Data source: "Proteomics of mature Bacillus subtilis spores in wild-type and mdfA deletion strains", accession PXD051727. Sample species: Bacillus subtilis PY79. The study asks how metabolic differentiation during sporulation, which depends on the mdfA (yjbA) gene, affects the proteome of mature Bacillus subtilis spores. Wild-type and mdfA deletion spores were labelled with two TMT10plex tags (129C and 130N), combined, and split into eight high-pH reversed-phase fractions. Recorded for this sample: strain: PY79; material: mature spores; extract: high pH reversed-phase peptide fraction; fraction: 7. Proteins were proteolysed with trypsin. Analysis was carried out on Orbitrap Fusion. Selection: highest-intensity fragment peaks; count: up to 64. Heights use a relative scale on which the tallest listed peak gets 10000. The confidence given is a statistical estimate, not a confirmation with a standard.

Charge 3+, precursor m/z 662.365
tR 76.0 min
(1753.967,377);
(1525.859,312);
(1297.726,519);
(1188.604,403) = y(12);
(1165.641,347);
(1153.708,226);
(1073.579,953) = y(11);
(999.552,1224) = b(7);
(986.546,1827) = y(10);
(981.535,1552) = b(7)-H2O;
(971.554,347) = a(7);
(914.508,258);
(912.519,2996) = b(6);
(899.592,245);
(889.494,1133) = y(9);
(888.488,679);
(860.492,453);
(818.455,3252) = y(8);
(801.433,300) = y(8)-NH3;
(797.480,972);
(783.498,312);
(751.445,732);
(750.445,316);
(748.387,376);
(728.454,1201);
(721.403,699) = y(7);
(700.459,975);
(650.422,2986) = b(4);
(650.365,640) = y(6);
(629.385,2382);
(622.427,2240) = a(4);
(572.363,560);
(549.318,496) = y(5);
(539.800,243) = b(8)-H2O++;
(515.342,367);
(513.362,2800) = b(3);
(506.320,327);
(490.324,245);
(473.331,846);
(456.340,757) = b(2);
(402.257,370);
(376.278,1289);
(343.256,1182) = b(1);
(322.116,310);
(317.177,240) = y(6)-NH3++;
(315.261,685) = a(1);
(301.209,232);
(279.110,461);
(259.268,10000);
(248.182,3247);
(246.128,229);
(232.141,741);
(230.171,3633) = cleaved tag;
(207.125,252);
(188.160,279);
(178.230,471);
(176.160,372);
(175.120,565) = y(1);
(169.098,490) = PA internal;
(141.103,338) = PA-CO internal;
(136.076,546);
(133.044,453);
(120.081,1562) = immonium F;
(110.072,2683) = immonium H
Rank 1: (+229.16)-LLGHFDSPAPATGFGLR
Confidence: 0.99
Formula: C89[13C]4H142N23[15N]O24 | Matched intensity: 53% | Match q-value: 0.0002 | From protein: ATP phosphoribosyltransferase regulatory subunit (hisZ, O34459) | Location: 297-313 | Taxon: Bacillus subtilis | Observed mass: 1984.073 Da